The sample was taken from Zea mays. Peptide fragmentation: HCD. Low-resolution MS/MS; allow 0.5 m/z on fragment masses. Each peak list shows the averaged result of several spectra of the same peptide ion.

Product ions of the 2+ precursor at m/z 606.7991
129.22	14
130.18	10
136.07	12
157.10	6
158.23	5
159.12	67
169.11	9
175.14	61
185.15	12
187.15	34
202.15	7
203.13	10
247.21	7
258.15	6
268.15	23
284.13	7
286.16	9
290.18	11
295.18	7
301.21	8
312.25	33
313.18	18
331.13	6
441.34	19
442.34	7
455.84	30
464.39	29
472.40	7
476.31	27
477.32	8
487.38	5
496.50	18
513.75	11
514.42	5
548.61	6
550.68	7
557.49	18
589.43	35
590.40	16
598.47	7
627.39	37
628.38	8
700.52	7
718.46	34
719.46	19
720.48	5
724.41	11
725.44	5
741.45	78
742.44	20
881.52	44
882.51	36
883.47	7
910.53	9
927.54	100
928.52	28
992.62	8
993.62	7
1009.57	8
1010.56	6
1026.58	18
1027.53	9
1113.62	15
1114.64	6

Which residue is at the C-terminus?
Arginine, i.e. R.

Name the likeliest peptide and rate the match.
VSVWNWEHR
Chance of being right: 0.99

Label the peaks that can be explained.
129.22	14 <unassigned>
130.18	10 <unassigned>
136.07	12 <unassigned>
157.10	6 <y1-H2O>
158.23	5 <unassigned>
159.12	67 <unassigned>
169.11	9 <b2-H2O>
175.14	61 <y1>
185.15	12 <unassigned>
187.15	34 <b2>
202.15	7 <unassigned>
203.13	10 <unassigned>
247.21	7 <unassigned>
258.15	6 <a3>
268.15	23 <b3-H2O>
284.13	7 <unassigned>
286.16	9 <b3>
290.18	11 <unassigned>
295.18	7 <y2-NH3>
301.21	8 <unassigned>
312.25	33 <y2>
313.18	18 <unassigned>
331.13	6 <unassigned>
441.34	19 <y3>
442.34	7 <y3 iso1>
455.84	30 <unassigned>
464.39	29 <y6^2>
472.40	7 <b4>
476.31	27 <unassigned>
477.32	8 <unassigned>
487.38	5 <unassigned>
496.50	18 <unassigned>
513.75	11 <y7^2>
514.42	5 <unassigned>
548.61	6 <unassigned>
550.68	7 <unassigned>
557.49	18 <y8^2>
589.43	35 <unassigned>
590.40	16 <unassigned>
598.47	7 <unassigned>
627.39	37 <y4>
628.38	8 <y4 iso1>
700.52	7 <unassigned>
718.46	34 <unassigned>
719.46	19 <unassigned>
720.48	5 <unassigned>
724.41	11 <y5-NH3>
725.44	5 <y5-NH3 iso1>
741.45	78 <y5>
742.44	20 <y5 iso1>
881.52	44 <unassigned>
882.51	36 <unassigned>
883.47	7 <unassigned>
910.53	9 <y6-NH3>
927.54	100 <y6>
928.52	28 <y6 iso1>
992.62	8 <unassigned>
993.62	7 <unassigned>
1009.57	8 <y7-NH3>
1010.56	6 <unassigned>
1026.58	18 <y7>
1027.53	9 <y7 iso1>
1113.62	15 <y8>
1114.64	6 <y8 iso1>